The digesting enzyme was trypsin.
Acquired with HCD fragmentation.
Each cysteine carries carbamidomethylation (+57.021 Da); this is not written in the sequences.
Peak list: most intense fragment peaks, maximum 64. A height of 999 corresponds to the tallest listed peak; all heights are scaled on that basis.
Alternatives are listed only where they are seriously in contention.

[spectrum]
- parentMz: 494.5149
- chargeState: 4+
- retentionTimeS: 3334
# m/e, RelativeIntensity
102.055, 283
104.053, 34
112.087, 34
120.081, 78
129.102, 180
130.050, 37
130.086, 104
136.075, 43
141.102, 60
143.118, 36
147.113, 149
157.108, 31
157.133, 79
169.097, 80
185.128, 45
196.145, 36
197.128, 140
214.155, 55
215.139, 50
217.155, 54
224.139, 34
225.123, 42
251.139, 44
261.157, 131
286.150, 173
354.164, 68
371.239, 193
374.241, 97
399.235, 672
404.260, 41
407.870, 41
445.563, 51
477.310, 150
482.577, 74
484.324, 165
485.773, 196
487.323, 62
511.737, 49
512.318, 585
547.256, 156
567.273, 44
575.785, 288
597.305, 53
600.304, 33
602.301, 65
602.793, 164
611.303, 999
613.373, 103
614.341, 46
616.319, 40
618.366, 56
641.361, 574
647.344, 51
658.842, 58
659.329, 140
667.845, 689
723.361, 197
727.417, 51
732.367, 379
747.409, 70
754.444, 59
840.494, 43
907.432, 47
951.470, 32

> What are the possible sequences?
1. RELLELASRMENERTK (99%)

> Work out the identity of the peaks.
611.303,y10 2+
667.845,y11 2+
399.235,b3
512.318,b4
641.361,b5
732.367,y12 2+
575.785,y9 2+
102.055,imm(E)
723.361,y12-H2O 2+
371.239,a3
129.102,y1-H2O
286.150,b2
484.324,a4
602.793,y10-NH3 2+
147.113,y1
659.329,y11-NH3 2+
130.086,y1-NH3
157.133,int(LA-CO)
602.301,y10-H2O 2+
754.444,b6
658.842,y11-H2O 2+
445.563,y11 3+
647.344,y5
907.432,y7
185.128,int(LA)
567.273,y9-NH3 2+
404.260,y3
407.870,y10 3+
112.087,imm(R-NH3)
104.053,imm(M)

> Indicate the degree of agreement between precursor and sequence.
Theoretical m/z 494.5152; mass error -0.6 ppm.

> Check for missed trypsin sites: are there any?
The peptide has 3, after R1, R9 and R14.

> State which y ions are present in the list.
y1, y3, y5, y7, y9, y10, y11 and y12.